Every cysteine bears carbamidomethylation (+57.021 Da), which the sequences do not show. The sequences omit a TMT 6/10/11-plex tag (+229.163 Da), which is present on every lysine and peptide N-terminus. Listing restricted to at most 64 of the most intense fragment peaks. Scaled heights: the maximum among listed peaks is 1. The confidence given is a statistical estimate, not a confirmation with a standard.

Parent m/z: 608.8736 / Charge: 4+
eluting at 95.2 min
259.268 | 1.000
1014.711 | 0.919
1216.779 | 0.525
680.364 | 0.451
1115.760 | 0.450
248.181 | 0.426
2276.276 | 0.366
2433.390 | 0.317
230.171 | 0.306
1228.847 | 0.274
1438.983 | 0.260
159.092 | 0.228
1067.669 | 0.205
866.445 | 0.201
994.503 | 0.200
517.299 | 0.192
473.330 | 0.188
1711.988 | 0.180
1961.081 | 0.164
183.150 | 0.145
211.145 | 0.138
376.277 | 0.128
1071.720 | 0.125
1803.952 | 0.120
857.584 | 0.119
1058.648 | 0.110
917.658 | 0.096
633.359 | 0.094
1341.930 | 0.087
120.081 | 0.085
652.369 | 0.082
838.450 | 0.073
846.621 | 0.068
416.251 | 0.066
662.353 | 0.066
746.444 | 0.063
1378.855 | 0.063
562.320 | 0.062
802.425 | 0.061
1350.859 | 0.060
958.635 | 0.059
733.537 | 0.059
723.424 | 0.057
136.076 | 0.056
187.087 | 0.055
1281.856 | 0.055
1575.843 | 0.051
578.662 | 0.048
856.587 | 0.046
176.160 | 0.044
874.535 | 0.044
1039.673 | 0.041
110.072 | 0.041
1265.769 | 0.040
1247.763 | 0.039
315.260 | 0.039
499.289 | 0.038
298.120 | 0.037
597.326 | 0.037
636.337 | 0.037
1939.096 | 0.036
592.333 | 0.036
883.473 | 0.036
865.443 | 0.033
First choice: WTYWQPLITPALKK (prob. 99%)
Calculated monoisotopic mass: 2431.4600 Da
Explained intensity: 44%
Organism: Bacillus subtilis
Neutral mass: 2431.465 Da
Order not shown by the fragments: none
Peak labels: 1014.711 -> y5; 680.364 -> b3; 1115.760 -> y6; 230.171 -> tag ion; 1228.847 -> y7; 1438.983 -> y9; 159.092 -> W immonium; 866.445 -> b4; 994.503 -> b5; 517.299 -> b2; 376.277 -> y1; 917.658 -> y4; 1341.930 -> y8; 652.369 -> a3; 838.450 -> a4; 846.621 -> y3; 416.251 -> b1; 662.353 -> b3-H2O; 733.537 -> y2; 136.076 -> Y immonium; 499.289 -> b2-H2O

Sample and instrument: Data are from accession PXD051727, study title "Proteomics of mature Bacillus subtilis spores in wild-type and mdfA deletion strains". Sample: Bacillus subtilis PY79. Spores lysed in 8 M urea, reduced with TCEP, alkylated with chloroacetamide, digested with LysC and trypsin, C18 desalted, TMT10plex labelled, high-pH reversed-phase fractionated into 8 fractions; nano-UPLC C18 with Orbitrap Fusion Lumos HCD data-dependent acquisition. The sample: strain: PY79; material: mature spores; extract: high pH reversed-phase peptide fraction; fraction: 8. Proteolytic enzyme: trypsin.